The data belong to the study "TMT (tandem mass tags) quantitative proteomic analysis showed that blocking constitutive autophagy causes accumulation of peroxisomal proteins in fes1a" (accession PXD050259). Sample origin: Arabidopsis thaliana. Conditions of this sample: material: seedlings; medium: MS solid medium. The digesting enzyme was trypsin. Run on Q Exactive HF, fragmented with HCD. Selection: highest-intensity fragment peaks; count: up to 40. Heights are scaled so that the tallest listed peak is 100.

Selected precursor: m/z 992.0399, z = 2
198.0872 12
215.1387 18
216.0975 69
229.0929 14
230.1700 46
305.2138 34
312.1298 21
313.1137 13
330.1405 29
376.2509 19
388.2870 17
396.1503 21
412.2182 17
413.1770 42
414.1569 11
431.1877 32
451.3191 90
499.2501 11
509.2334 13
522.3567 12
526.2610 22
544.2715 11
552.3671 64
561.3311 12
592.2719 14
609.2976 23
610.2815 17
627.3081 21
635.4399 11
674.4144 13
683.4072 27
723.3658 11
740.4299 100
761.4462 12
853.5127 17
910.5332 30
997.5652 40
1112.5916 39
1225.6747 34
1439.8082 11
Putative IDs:
1) TNNTLTIIDSGIGMTK[TMTpro]: 0.99
PTMs: a TMTpro tag on K16
Formula: C78[13C]7H148N20[15N]2O29S
Theoretical neutral mass: 1982.0679 Da
Intensity explained: 75%
Observed mass: 1982.065 Da
Order taken from the database: T1-N2, T6-I7
Peak assignments:
* 451.3191 = y1
* 552.3671 = y2
* 683.4072 = y3
* 740.4299 = y4
* 853.5127 = y5
* 910.5332 = y6
* 997.5652 = y7
* 1112.5916 = y8
* 1225.6747 = y9
* 1439.8082 = y11
* 216.0975 = b2
* 330.1405 = b3
* 431.1877 = b4
* 544.2715 = b5
* 198.0872 = b2-H2O
* 312.1298 = b3-H2O
* 313.1137 = b3-NH3
* 413.1770 = b4-H2O
* 414.1569 = b4-NH3
* 526.2610 = b5-H2O
* 627.3081 = b6-H2O
* 215.1387 = TL internal
* 229.0929 = NN internal
* 305.2138 = intact tag